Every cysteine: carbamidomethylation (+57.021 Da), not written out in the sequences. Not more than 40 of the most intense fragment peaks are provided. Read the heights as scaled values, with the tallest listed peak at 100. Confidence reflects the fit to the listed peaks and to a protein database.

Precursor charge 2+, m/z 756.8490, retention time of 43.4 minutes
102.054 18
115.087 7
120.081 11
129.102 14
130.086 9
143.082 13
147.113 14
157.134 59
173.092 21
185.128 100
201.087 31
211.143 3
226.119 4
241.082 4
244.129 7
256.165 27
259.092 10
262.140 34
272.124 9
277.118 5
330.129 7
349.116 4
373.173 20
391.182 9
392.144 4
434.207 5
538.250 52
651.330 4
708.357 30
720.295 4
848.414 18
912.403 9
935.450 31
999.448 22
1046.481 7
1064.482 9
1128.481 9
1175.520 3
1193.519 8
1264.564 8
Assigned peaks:
  147.113 y1
  262.140 y2
  391.182 y3
  538.250 y4
  651.330 y5
  708.357 y6
  999.448 y9
  1128.481 y10
  185.128 b2
  256.165 b3
  129.102 y1-H2O
  130.086 y1-NH3
  244.129 y2-H2O
  373.173 y3-H2O
  848.414 y8-CH4SO
  935.450 y9-CH4SO
  1064.482 y10-CH4SO
  1264.564 y12-CH4SO
  157.134 a2
  115.087 int. AA-CO
  143.082 int. AA
  173.092 int. AE-CO
  201.087 int. AE
  241.082 int. EE-H2O
  259.092 int. EE
  272.124 int. AAE
  277.118 int. FE
  330.129 int. AEE
  349.116 int. SGM(ox)G
  392.144 int. FED
  102.054 E immonium
  120.081 F immonium
Best match: LAAEESGM(ox)GIFEDK, probability 0.99
Modifications: oxidation on M8 | From protein: Aldehyde-alcohol dehydrogenase (adhE, A0A0B7H3C5) | Observed mass: 1511.683 Da

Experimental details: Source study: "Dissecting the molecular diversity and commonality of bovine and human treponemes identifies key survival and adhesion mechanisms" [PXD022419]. Sample conditions: material: cell pellet. Cleaved with trypsin. The peptides were measured on Q Exactive.